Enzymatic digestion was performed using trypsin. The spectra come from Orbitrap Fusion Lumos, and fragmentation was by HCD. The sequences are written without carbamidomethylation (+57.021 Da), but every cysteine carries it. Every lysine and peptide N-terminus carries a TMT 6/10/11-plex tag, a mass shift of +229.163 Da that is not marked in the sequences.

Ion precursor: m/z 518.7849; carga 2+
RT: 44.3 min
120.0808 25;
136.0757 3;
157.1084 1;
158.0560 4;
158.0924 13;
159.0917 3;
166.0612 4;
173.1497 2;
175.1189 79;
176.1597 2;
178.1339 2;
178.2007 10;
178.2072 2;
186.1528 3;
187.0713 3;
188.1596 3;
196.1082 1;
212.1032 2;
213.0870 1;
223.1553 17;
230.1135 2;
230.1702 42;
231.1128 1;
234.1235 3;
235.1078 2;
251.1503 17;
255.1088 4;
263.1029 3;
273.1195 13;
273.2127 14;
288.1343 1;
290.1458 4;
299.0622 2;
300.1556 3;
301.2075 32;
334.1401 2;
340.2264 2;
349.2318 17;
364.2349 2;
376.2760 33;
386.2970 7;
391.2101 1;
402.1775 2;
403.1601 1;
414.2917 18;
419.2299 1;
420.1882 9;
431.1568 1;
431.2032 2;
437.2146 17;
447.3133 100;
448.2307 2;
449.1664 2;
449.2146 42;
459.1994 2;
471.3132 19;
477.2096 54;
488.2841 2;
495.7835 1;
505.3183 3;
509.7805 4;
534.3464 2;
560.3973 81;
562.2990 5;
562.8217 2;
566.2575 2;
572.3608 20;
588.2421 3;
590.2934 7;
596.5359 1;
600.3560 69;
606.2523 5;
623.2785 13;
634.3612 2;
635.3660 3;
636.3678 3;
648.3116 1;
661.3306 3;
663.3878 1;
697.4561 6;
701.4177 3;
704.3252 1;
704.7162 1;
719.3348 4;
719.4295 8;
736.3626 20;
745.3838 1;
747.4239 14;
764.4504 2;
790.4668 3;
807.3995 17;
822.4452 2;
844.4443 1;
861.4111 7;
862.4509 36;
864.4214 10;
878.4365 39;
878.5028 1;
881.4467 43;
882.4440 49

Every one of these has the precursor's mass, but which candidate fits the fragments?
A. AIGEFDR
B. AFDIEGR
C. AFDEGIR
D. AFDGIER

Answer: A

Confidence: secure
Identified fragments: y1 at 175.1189; y2 at 290.1458; y3 at 437.2146; y4 at 566.2575; y5 at 623.2785; y6 at 736.3626; b1 at 301.2075; b2 at 414.2917; b3 at 471.3132; b4 at 600.3560; b5 at 747.4239; b6 at 862.4509; y1-H2O at 157.1084; y1-NH3 at 158.0924; y2-NH3 at 273.1195; y3-NH3 at 420.1882; y5-NH3 at 606.2523; y6-NH3 at 719.3348; b6-H2O at 844.4443; a1 at 273.2127; a2 at 386.2970; a4 at 572.3608; a5 at 719.4295; precursor-H2O^2 at 509.7805; int. IGE at 300.1556; int. GEF at 334.1401; int. GEFD at 449.1664; imm. F at 120.0808; whole tag at 230.1702